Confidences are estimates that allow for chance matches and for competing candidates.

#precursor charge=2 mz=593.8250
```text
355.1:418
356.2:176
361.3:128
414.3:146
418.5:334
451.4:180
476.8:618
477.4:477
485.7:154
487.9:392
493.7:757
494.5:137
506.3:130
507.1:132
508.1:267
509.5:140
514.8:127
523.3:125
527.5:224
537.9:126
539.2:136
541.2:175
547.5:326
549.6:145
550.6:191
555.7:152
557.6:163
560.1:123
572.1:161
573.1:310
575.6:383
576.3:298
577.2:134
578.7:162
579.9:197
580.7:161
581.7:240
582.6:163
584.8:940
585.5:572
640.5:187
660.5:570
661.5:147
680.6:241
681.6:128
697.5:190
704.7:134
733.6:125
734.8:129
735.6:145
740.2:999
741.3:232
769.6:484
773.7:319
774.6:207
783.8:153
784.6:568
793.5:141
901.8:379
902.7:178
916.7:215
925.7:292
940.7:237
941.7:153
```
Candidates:
1. DGIQLLEGVSR [almost certain, 99%]
Chemical formula: C50H87N15O18
Mass error: +0.1 ppm
Cleavages seen: 8 of 10
Neutral mass: 1185.635 Da
Residues the ladder does not order: D1-G2, S10-R11
Annotation:
```text
355.1:418 ?
356.2:176 ?
361.3:128 y3
414.3:146 b4
418.5:334 y4
451.4:180 y8 2+
476.8:618 ?
477.4:477 ?
485.7:154 ?
487.9:392 ?
493.7:757 ?
494.5:137 ?
506.3:130 ?
507.1:132 ?
508.1:267 y9 2+
509.5:140 b5-H2O
514.8:127 ?
523.3:125 ?
527.5:224 b5
537.9:126 ?
539.2:136 ?
541.2:175 ?
547.5:326 y5
549.6:145 ?
550.6:191 ?
555.7:152 ?
557.6:163 ?
560.1:123 ?
572.1:161 ?
573.1:310 ?
575.6:383 ?
576.3:298 ?
577.2:134 ?
578.7:162 ?
579.9:197 ?
580.7:161 ?
581.7:240 ?
582.6:163 ?
584.8:940 precursor-H2O 2+
585.5:572 ?
640.5:187 b6
660.5:570 y6
661.5:147 y6 isotope
680.6:241 ?
681.6:128 ?
697.5:190 ?
704.7:134 ?
733.6:125 ?
734.8:129 ?
735.6:145 ?
740.2:999 ?
741.3:232 ?
769.6:484 b7
773.7:319 y7
774.6:207 y7 isotope
783.8:153 ?
784.6:568 ?
793.5:141 ?
901.8:379 y8
902.7:178 y8 isotope
916.7:215 ?
925.7:292 b9
940.7:237 ?
941.7:153 ?
```

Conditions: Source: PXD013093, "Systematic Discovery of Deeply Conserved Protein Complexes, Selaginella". The sample was taken from Selaginella moellendorffii. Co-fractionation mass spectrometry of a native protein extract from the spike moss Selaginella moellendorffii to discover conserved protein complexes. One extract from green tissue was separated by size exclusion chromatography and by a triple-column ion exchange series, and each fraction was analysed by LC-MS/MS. Sample details: run type: fraction series; material: green tissue; extract: native protein extract, size exclusion chromatography; fraction: SEC fraction 04. The digesting enzyme was trypsin. Spectrometer: Orbitrap Fusion Lumos. Fragment masses are of low resolution, good to about 0.5 m/z.